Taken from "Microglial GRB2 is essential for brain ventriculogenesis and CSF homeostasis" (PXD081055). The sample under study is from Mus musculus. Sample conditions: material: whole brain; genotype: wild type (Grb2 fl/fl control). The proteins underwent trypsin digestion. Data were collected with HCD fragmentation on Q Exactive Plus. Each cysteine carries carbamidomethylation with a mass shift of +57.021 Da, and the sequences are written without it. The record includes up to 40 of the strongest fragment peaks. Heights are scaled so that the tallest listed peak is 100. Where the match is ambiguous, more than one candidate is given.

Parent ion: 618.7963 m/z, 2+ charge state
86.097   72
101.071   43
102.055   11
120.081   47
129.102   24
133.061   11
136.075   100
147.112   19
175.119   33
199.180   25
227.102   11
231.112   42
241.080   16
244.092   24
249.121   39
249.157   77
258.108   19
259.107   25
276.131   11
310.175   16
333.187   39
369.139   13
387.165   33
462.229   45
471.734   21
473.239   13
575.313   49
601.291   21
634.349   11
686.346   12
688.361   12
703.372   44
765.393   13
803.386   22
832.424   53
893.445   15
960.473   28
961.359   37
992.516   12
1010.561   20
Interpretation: EFQEQLESAR, probability 99%
Error: -0.1 ppm
Share of listed intensity explained: 47%
Backbone bonds with an ion: 6 of 9
Source protein: Methylcrotonoyl-CoA carboxylase subunit alpha, mitochondrial (Mccc1, Q99MR8)
Residues: 219-228
Protein's organism: Mus musculus
Fragment annotation:
  175.119 y1
  333.187 y3
  462.229 y4
  575.313 y5
  703.372 y6
  960.473 y8
  686.346 y6-NH3
  471.734 y8-H2O++
  259.107 b2-H2O
  387.165 b3-H2O
  102.055 a1
  249.121 a2
  258.108 internal-QE
  86.097 L/I immonium
  101.071 Q immonium
  120.081 F immonium